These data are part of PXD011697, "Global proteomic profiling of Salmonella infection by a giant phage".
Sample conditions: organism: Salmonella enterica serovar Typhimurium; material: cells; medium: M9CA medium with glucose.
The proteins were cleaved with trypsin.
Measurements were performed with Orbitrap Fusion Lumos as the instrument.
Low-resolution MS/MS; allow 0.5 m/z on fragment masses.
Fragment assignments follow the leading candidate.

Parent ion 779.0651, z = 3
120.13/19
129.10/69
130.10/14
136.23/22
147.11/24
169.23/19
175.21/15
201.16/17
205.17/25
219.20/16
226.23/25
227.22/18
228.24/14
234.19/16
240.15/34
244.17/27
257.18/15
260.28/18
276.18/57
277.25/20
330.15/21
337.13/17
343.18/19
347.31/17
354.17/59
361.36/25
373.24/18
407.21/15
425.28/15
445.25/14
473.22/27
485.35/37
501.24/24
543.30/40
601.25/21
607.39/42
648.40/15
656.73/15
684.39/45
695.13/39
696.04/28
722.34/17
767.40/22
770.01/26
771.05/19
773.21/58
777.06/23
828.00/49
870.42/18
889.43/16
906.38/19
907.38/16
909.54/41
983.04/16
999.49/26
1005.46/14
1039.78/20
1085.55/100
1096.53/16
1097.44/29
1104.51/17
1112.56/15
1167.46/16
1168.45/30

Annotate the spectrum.
y1 (147.11); y2 (260.28); y4 (485.35); y9 (1085.55); y9 2+ (543.30); y10 2+ (607.39); y11 2+ (656.73); y14 2+ (828.00); y15 2+ (909.54); y16 2+ (983.04); b2 (257.18); b2-NH3 (240.15); b3-NH3 (354.17); b4-NH3 (501.24); b7-H2O (906.38); b8-H2O (1005.46); a3 (343.18); y1-H2O or b2 2+ (129.10); y18 2+ or b9-H2O (1104.51); precursor-H2O 3+ (773.21); imm F (120.13); imm Y (136.23)

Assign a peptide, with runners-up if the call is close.
QQNFYNEVVKPQFNNPQIK
Estimated probability: 0.99